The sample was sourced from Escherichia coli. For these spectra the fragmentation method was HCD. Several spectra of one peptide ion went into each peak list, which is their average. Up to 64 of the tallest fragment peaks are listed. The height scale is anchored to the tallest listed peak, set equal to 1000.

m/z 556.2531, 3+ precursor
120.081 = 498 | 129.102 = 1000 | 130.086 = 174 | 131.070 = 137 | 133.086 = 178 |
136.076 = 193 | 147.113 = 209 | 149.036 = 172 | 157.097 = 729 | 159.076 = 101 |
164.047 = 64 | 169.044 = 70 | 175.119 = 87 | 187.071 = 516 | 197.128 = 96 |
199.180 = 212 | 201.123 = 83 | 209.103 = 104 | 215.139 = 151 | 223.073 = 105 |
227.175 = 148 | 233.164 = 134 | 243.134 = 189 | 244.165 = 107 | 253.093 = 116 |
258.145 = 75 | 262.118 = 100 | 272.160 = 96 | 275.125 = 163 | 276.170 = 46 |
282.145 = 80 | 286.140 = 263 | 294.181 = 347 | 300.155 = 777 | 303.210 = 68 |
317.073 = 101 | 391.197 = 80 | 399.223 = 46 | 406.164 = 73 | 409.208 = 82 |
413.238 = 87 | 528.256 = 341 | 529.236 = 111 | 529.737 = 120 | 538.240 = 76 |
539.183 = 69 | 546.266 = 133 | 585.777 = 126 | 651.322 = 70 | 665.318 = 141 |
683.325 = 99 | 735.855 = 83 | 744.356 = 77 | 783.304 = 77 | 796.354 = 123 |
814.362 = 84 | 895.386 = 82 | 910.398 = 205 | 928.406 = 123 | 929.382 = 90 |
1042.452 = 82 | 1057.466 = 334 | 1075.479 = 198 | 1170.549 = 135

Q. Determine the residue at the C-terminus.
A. K (lysine).

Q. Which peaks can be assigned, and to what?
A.
- 147.113: y1
- 294.181: y2
- 409.208: y3
- 546.266: y4
- 683.325: y5
- 814.362: y6
- 928.406: y7
- 1075.479: y8
- 538.240: y8^2+
- 651.322: y10^2+
- 157.097: b2
- 130.086: y1-17
- 276.170: y2-18
- 391.197: y3-18
- 528.256: y4-18
- 529.236: y4-17
- 665.318: y5-18
- 796.354: y6-18
- 910.398: y7-18
- 1057.466: y8-18
- 1170.549: y9-18
- 585.777: y9-18^2+
- 129.102: a2
- 199.180: internal-LL-28
- 227.175: internal-LL
- 253.093: internal-HD
- 262.118: internal-FN
- 275.125: internal-HH
- 406.164: internal-MHH
- 120.081: imm. F

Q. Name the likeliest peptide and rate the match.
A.
- VGE(ph)LLFNMHHDFK 0.99

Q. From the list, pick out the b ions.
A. b2.

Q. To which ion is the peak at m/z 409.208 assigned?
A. The ion y3 accounts for m/z 409.208: the last 3 residues (DFK), charge 1+.

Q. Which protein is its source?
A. Carboxy-S-adenosyl-L-methionine synthase (cmoA, P76290), residues 173 to 185.